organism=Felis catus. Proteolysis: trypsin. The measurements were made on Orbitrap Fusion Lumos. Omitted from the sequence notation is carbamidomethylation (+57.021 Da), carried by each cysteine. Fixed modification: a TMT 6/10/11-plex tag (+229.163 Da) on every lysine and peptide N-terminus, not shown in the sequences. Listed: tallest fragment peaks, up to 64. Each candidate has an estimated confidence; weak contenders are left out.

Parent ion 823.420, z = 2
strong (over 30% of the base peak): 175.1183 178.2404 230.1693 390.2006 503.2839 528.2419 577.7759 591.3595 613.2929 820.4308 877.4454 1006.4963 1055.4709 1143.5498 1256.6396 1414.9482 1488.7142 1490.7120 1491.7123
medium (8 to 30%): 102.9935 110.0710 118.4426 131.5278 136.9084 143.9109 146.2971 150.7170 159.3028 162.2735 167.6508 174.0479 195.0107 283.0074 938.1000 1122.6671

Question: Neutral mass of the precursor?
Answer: 1644.825 Da [(m/z − 1.00728) × 2].

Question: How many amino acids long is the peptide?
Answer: Number of residues: 13.

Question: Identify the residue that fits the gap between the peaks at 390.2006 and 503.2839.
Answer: The spacing comes out at 113.0833. That corresponds to leucine or isoleucine (L/I), residue mass 113.0841.

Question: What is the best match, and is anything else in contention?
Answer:
* CLHEGGGDVAFVR	99%

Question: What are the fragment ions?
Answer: 110.0710 [immonium H] | 175.1183 [y1] | 230.1693 [intact tag] | 390.2006 [b1] | 503.2839 [b2] | 528.2419 [b8^2] | 577.7759 [b9^2] | 591.3595 [y5] | 613.2929 [b10^2] | 820.4308 [y8] | 877.4454 [y9] | 1006.4963 [y10] | 1055.4709 [b8] | 1143.5498 [y11] | 1256.6396 [y12]